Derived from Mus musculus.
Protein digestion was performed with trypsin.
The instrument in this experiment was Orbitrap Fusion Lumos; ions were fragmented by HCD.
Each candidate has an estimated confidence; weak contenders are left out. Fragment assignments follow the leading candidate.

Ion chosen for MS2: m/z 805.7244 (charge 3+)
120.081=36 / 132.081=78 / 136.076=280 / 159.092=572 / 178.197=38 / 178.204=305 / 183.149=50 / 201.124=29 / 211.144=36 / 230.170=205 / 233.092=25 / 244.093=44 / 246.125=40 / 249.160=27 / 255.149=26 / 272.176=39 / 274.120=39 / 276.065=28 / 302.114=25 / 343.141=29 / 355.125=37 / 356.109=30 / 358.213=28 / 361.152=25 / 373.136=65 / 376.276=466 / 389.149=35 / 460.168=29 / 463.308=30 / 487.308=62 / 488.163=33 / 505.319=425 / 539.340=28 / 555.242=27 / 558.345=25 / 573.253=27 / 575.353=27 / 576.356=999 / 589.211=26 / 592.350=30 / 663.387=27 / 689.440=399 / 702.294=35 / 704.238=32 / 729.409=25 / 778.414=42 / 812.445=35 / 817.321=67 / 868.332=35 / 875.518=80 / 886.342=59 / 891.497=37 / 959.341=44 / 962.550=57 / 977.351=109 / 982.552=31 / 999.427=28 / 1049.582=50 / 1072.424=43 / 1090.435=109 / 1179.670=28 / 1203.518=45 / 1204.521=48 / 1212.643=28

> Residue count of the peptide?
18 amino acid residues.

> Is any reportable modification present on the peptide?
Yes, it has carbamidomethylation on C8 and a TMT 6/10/11-plex tag on K18.

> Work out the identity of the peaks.
136.076 -> immonium Y | 159.092 -> immonium W | 201.124 -> b2 | 230.170 -> whole tag | 244.093 -> internal-DQ | 246.125 -> internal-C[Carbamidomethyl]I-CO | 274.120 -> internal-C[Carbamidomethyl]I | 276.065 -> internal-DC[Carbamidomethyl] | 343.141 -> internal-SSW-H2O | 355.125 -> internal-EDQ-H2O | 361.152 -> internal-SSW | 373.136 -> internal-EDQ | 376.276 -> y1 | 389.149 -> internal-DC[Carbamidomethyl]I | 460.168 -> internal-SEDQ | 487.308 -> y2-H2O | 488.163 -> internal-DQED | 505.319 -> y2 | 555.242 -> b5-H2O | 558.345 -> y3-H2O | 573.253 -> b5 | 576.356 -> y3 | 689.440 -> y4 | 702.294 -> b6 | 817.321 -> b7 | 875.518 -> y5 | 959.341 -> b8-H2O | 962.550 -> y6 | 977.351 -> b8 | 1049.582 -> y7 | 1072.424 -> b9-H2O | 1090.435 -> b9 | 1203.518 -> b10 | 1204.521 -> b10 iso1 | 1212.643 -> y8

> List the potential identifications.
1. LSEDQEDC[Carbamidomethyl]ILYSSWLAEK[TMT6plex]	99%

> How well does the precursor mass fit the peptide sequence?
Theoretical m/z 805.7244; mass error 0.0 ppm.

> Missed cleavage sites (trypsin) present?
No missed cleavages.